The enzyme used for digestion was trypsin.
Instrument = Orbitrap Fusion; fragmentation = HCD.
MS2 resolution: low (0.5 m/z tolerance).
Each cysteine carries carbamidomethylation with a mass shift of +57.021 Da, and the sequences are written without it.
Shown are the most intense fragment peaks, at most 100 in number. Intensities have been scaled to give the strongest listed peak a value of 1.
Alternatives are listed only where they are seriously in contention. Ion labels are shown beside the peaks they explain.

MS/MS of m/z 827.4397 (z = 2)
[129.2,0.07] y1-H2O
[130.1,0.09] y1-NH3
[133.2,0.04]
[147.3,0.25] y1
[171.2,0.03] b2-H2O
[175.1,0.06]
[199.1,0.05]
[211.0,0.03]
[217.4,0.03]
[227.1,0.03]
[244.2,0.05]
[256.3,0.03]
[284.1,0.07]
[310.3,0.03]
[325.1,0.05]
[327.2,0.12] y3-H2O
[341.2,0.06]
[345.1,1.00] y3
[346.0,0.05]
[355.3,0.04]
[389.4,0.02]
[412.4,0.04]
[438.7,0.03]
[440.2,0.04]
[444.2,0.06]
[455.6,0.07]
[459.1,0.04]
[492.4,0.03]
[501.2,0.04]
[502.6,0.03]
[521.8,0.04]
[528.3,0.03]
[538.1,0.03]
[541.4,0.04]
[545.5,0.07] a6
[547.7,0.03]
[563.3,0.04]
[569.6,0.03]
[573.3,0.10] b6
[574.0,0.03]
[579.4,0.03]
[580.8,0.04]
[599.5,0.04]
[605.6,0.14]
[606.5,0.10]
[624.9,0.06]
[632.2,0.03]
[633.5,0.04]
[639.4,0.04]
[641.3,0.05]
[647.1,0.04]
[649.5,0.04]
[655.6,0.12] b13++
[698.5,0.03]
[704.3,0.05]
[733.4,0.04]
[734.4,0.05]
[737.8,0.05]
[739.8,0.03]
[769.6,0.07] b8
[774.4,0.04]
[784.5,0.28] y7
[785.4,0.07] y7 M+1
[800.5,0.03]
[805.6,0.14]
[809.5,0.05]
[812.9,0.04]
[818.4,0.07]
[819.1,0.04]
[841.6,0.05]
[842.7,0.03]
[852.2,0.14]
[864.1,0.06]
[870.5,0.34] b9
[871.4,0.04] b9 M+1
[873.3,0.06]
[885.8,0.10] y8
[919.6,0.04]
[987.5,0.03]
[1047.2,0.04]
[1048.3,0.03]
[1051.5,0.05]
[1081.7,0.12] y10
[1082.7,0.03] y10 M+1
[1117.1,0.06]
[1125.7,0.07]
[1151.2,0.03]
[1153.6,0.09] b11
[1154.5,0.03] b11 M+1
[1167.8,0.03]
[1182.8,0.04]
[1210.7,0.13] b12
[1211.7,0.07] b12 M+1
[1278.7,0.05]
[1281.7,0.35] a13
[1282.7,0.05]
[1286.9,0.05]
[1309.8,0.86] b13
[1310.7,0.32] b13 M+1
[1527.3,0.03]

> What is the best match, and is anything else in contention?
TSGGRNPVTPWGVPTK
Conf.: 99%

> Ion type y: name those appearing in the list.
y1, y3, y7, y8 and y10.

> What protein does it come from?
Large ribosomal subunit protein uL2 (rplB, A9W4Q4), residues 240 to 255.

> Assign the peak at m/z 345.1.
Identity of m/z 345.1: y3 - the last 3 residues (PTK), charge 1+.